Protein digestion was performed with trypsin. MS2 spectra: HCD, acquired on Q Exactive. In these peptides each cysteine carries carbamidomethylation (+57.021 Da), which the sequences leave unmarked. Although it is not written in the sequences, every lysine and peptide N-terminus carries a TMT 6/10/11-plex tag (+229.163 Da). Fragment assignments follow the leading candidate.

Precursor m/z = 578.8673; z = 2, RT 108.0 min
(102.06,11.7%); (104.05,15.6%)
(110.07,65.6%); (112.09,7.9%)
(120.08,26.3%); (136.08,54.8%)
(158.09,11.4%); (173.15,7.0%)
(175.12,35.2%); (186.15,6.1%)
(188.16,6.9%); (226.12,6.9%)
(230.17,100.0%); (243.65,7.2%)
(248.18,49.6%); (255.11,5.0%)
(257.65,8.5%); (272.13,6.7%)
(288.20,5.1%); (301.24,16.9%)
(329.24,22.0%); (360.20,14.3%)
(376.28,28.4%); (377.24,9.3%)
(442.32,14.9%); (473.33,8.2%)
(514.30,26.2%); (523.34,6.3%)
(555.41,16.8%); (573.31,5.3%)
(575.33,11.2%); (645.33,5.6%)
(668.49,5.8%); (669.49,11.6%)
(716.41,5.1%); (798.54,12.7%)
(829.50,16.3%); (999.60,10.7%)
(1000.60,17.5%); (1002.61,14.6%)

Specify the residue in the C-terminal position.
The residue is arginine (R).

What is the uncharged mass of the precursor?
1155.720 Da, which is the difference m/z − 1.00728 multiplied by 2.

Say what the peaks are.
whole tag at 230.17, y1 at 175.12, b1 at 329.24, a1 at 301.24, b3 at 555.41, b2 at 442.32, y3 at 360.20, imm E at 102.06, y1-17 at 158.09, imm R-17 at 112.09, y2-17 at 272.13, b4 at 668.49

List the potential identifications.
VLLLEANR (0.99)

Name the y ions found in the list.
y1 and y3.